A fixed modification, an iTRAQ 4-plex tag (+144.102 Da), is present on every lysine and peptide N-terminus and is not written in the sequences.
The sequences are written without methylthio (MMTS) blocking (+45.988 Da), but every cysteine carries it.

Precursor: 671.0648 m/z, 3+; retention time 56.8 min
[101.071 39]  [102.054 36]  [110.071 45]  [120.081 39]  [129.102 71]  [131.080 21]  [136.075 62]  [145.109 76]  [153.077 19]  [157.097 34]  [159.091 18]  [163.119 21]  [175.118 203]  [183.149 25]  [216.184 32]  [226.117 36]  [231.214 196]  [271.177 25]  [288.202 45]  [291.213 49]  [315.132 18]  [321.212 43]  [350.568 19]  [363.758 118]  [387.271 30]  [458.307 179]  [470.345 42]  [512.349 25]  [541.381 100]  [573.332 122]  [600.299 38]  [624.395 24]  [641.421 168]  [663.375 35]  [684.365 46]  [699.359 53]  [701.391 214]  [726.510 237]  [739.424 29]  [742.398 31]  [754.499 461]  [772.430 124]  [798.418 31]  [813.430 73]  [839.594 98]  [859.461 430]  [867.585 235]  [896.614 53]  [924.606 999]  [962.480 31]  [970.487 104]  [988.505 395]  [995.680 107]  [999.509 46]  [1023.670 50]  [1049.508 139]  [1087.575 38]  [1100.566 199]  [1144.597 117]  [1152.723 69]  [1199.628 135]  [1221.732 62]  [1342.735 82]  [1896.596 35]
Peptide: RLVAGLLGVESAQDAVIR 99%
Modifications: only the fixed ones; Molecular formula: C85[13C]3H155N26[15N]O26; Monoisotopic mass: 2010.1708 Da; Precursor error: +0.9 ppm; Bond coverage: 13 of 17; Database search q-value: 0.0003; Observed mass: 2010.173 Da
Ion assignments:
[101.071 39](immonium Q)  [102.054 36](immonium E)  [110.071 45](none)  [120.081 39](none)  [129.102 71](GV-CO internal)  [131.080 21](none)  [136.075 62](none)  [145.109 76](tag ion)  [153.077 19](none)  [157.097 34](GV internal)  [159.091 18](none)  [163.119 21](none)  [175.118 203](y1)  [183.149 25](none)  [216.184 32](none)  [226.117 36](none)  [231.214 196](none)  [271.177 25](y2-NH3)  [288.202 45](y2)  [291.213 49](none)  [315.132 18](AQD internal)  [321.212 43](b5(2+))  [350.568 19](none)  [363.758 118](none)  [387.271 30](y3)  [458.307 179](y4)  [470.345 42](none)  [512.349 25](b9(2+))  [541.381 100](none)  [573.332 122](y5)  [600.299 38](none)  [624.395 24](b5-NH3)  [641.421 168](b5)  [663.375 35](none)  [684.365 46](y6-NH3)  [699.359 53](none)  [701.391 214](y6)  [726.510 237](a6)  [739.424 29](none)  [742.398 31](none)  [754.499 461](b6)  [772.430 124](y7)  [798.418 31](none)  [813.430 73](none)  [839.594 98](a7)  [859.461 430](y8)  [867.585 235](b7)  [896.614 53](a8)  [924.606 999](b8)  [962.480 31](none)  [970.487 104](y9-H2O)  [988.505 395](y9)  [995.680 107](a9)  [999.509 46](none)  [1023.670 50](b9)  [1049.508 139](none)  [1087.575 38](y10)  [1100.566 199](none)  [1144.597 117](y11)  [1152.723 69](b10)  [1199.628 135](none)  [1221.732 62](b11-H2O)  [1342.735 82](none)  [1896.596 35](none)

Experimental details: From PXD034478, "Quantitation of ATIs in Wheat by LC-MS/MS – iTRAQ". Organisms in this study: Triticum aestivum and Triticum turgidum subsp. durum. Sample conditions: material: wholemeal flour (grain); extract: total extractable protein (50% 1-propanol, Tris-HCl, DTT), tryptic peptides; itraq mix: control cultivar (114, 116) and ATI-silenced line (115, 117). Proteins were subjected to digestion with trypsin. The data come from Q Exactive HF.